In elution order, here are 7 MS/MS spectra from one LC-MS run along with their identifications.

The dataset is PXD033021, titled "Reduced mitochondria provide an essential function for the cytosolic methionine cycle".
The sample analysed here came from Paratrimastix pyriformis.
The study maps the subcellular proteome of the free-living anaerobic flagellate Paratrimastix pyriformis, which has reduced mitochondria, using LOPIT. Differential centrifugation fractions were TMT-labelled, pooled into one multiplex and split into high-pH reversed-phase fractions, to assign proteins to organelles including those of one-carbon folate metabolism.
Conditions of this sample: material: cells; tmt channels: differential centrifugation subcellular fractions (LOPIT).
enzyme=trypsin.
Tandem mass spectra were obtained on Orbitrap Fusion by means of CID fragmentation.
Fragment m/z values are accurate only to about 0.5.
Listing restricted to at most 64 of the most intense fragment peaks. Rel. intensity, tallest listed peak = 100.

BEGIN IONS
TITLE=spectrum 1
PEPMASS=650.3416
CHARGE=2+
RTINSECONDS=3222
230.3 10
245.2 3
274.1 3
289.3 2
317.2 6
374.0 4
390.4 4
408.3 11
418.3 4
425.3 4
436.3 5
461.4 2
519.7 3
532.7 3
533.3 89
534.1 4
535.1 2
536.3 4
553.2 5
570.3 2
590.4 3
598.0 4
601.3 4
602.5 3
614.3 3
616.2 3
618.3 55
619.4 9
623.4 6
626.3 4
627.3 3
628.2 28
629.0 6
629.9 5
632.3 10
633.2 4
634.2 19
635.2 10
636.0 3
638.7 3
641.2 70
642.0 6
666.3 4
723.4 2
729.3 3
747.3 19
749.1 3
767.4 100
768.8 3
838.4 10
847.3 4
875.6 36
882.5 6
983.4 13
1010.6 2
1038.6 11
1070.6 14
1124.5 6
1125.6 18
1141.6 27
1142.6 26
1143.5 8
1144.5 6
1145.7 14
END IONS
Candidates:
* (tmt)-STDTLQYSR - confident
Source protein: Uncharacterized protein (PAPYR_8306, A0ABQ8UAZ4) | Precursor neutral mass: 1298.669 Da
Labelled peaks: 245.2 is y2-NH3, 289.3 is a1, 317.2 is b1, 390.4 is a2, 408.3 is y3-NH3, 418.3 is b2, 425.3 is y3, 533.3 is b3, 534.1 is b3 isotope, 536.3 is y4-NH3, 641.2 is parent-H2O 2+, 666.3 is y5, 729.3 is b5-H2O, 747.3 is b5, 767.4 is y6, 875.6 is b6, 882.5 is y7, 983.4 is y8, 1038.6 is b7, 1125.6 is b8

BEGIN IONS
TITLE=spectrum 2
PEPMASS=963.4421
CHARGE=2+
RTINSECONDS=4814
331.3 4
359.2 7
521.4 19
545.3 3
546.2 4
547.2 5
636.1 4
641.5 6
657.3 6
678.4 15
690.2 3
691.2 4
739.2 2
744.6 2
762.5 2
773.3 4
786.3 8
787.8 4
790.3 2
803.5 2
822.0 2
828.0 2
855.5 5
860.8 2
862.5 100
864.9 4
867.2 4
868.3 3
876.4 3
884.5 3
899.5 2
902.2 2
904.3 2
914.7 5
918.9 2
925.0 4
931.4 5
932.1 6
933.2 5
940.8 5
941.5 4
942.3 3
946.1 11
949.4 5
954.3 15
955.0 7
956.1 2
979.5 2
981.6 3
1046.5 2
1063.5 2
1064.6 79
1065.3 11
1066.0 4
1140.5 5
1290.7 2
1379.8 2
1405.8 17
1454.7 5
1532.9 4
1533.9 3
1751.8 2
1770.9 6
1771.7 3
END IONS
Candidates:
* (tmt)-ELGQEYDPEDSQMR - confident
Source protein: Ankyrin repeat protein (PAPYR_10338, A0ABQ8U654) | Precursor neutral mass: 1924.870 Da
Labelled peaks: 331.3 is a1, 359.2 is b1, 521.4 is y4, 657.3 is b4, 786.3 is b5, 862.5 is y7, 931.4 is b6-H2O, 949.4 is b6, 954.3 is parent-H2O 2+, 1046.5 is b7-H2O, 1064.6 is b7, 1140.5 is y9, 1290.7 is b9, 1405.8 is b10, 1454.7 is y12, 1751.8 is b13

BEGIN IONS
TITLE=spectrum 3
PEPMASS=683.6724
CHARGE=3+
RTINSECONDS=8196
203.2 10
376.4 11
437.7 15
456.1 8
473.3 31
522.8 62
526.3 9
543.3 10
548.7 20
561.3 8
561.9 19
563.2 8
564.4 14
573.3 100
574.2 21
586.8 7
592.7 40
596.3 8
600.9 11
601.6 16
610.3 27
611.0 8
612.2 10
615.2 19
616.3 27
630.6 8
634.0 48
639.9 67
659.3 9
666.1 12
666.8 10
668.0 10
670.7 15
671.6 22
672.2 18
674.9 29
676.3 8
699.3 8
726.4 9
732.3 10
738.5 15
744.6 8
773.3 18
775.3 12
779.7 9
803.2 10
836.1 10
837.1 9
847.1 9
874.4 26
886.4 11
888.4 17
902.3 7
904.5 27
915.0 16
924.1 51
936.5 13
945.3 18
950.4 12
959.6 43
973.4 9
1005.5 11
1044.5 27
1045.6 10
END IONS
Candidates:
* (tmt)-AMDEVVAVTGDGTNDAAAL - probable
Source protein: Ion-transporting P-type ATPase (PAPYR_761, A0ABQ8UUE7) | Precursor neutral mass: 2047.995 Da
Labelled peaks: 203.2 is y2, 473.3 is b7 2+, 522.8 is b8 2+, 564.4 is b9-H2O 2+, 573.3 is b9 2+, 592.7 is b10-H2O 2+, 659.3 is b11 2+, 676.3 is b4, 732.3 is y8, 738.5 is b13 2+, 775.3 is b5, 847.1 is y9, 874.4 is b6, 888.4 is b16 2+, 904.5 is y10, 915.0 is b17-H2O 2+, 924.1 is b17 2+, 945.3 is b7, 959.6 is b18 2+, 1005.5 is y11, 1044.5 is b8, 1045.6 is b8 isotope

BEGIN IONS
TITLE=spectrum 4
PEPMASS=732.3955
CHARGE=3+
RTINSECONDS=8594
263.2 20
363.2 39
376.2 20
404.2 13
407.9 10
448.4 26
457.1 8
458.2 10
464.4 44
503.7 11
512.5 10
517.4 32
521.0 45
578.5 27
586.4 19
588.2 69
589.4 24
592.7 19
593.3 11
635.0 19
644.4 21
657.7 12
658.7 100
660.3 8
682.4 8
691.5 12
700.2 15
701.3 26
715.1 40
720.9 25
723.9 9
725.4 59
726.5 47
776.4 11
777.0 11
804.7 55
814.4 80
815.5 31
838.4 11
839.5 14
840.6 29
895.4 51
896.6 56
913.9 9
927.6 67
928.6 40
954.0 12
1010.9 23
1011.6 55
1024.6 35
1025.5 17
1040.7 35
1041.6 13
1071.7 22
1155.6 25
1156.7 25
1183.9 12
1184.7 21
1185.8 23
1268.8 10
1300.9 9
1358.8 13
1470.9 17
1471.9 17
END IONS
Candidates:
* (tmt)-LDAN(deam)GILIMEGIHAINDR - probable
Source protein: Uridine kinase (PAPYR_9417, A0ABQ8UFN3) | Precursor neutral mass: 2194.165 Da
Labelled peaks: 363.2 is y6 2+, 404.2 is y3, 407.9 is b6 2+, 448.4 is y8 2+, 458.2 is b2, 517.4 is y4, 521.0 is b8 2+, 578.5 is y10 2+, 586.4 is b9 2+, 588.2 is y5, 589.4 is y5 isotope, 635.0 is y11 2+, 644.4 is b4, 682.4 is y12-H2O 2+, 691.5 is y12 2+, 701.3 is b5, 725.4 is y6, 776.4 is y14 2+, 804.7 is b13 2+, 814.4 is b6, 815.5 is b6 isotope, 838.4 is y7, 895.4 is y8, 896.6 is b15 2+, 927.6 is b7, 928.6 is b7 isotope, 954.0 is b16 2+, 1010.9 is b17 2+, 1024.6 is y9, 1025.5 is y9 isotope, 1040.7 is b8, 1041.6 is b8 isotope, 1155.6 is y10, 1268.8 is y11, 1300.9 is b10, 1470.9 is b12, 1471.9 is b12 isotope

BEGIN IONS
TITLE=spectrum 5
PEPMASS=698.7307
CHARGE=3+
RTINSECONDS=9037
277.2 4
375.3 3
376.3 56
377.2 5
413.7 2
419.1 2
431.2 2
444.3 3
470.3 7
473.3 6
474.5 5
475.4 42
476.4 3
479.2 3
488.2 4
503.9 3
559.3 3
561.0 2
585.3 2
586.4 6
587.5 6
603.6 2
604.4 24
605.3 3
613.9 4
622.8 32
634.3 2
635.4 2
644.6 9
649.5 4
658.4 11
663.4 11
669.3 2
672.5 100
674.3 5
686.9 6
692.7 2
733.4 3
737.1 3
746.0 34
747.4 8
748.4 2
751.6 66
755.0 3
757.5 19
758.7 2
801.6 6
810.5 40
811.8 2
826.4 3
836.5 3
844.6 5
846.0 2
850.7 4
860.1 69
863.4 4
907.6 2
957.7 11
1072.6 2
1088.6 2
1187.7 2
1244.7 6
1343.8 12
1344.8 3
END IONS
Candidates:
* (tmt)-DVSLLSIDDGVFEVK(tmt) - confident
Precursor neutral mass: 2093.170 Da
Labelled peaks: 376.3 is y1, 377.2 is y1 isotope, 444.3 is b2, 475.4 is y2, 476.4 is y2 isotope, 587.5 is y3-NH3, 604.4 is y3, 605.3 is y3 isotope, 622.8 is b10 2+, 644.6 is b4, 663.4 is b11-H2O 2+, 672.5 is b11 2+, 733.4 is y4-H2O, 746.0 is b12 2+, 751.6 is y4, 757.5 is b5, 810.5 is b13 2+, 844.6 is b6, 850.7 is y5, 860.1 is b14 2+, 907.6 is y6, 957.7 is b7, 1072.6 is b8, 1187.7 is b9, 1244.7 is b10, 1343.8 is b11, 1344.8 is b11 isotope

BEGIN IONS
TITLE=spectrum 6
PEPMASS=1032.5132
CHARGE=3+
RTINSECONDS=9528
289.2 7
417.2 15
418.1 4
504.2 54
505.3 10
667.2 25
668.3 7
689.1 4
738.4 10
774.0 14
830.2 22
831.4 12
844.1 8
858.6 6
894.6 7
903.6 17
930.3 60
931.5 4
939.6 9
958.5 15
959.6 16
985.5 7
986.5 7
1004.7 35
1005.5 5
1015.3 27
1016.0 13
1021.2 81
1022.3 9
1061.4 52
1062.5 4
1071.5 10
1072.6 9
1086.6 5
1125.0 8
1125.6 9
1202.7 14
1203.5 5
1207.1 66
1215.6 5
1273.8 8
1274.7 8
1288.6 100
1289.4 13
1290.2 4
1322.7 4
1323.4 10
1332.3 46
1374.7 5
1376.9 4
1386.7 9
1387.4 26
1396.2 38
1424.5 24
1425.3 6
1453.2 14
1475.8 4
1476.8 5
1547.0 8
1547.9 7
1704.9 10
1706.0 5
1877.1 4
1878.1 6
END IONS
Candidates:
* (tmt)-NQC(cam)LLQFQDVASATAM(ox)LQYYSQGGR at M+1 - probable
Source protein: Polypyrimidine tract-binding protein 3 (PAPYR_3350, A0ABQ8USK8) | Precursor neutral mass: 3094.518 Da (M+1 peak)
Labelled peaks: 289.2 is y3, 417.2 is y4, 418.1 is y4 isotope, 504.2 is y5, 505.3 is y5 isotope, 667.2 is y6, 668.3 is y6 isotope, 738.4 is b10 2+, 774.0 is b11 2+, 830.2 is y7, 831.4 is y7 isotope, 844.1 is b13-H2O 2+, 858.6 is b5, 894.6 is b14-H2O 2+, 903.6 is b14 2+, 930.3 is b15-H2O 2+, 958.5 is y8, 986.5 is b6, 1071.5 is y9, 1072.6 is y9 isotope, 1475.8 is b10, 1476.8 is b10 isotope, 1547.0 is b11, 1547.9 is b11 isotope, 1704.9 is b13, 1706.0 is b13 isotope, 1877.1 is b15, 1878.1 is b15 isotope

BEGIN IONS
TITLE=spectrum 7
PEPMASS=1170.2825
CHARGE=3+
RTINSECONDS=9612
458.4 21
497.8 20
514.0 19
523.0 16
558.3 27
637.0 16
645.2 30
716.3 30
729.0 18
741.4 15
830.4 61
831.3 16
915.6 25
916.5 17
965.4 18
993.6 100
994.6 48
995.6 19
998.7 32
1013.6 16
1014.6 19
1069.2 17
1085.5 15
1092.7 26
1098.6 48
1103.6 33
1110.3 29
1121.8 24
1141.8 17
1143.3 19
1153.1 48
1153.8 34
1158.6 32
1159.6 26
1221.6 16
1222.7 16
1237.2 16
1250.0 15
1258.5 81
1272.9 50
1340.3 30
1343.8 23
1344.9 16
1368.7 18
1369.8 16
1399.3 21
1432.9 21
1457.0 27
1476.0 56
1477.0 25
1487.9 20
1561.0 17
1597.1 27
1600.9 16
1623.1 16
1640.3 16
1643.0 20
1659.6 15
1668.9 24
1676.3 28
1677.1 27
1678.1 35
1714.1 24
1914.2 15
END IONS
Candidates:
* (tmt)-SAEQANYPMFLLSLAGELANNEK(tmt)PSQAR at M+1 - probable
Source protein: Importin subunit beta-1 (PAPYR_1451, A0ABQ8USY4) | Precursor neutral mass: 3507.826 Da (M+1 peak)
Labelled peaks: 458.4 is y6 2+, 523.0 is y7 2+, 558.3 is y5, 637.0 is y9 2+, 645.2 is b4, 716.3 is b5, 729.0 is y11 2+, 830.4 is b6, 831.3 is b6 isotope, 915.6 is y6, 916.5 is y6 isotope, 965.4 is a7, 993.6 is b7, 994.6 is b7 isotope, 1158.6 is y8, 1159.6 is y8 isotope, 1221.6 is b9, 1258.5 is y21 2+, 1272.9 is y9, 1343.8 is y10, 1344.9 is y10 isotope, 1368.7 is b10, 1369.8 is b10 isotope, 1457.0 is y11, 1476.0 is b23 2+, 1561.0 is y26 2+, 1623.1 is b26-H2O 2+, 1643.0 is y13, 1714.1 is y14, 1914.2 is y16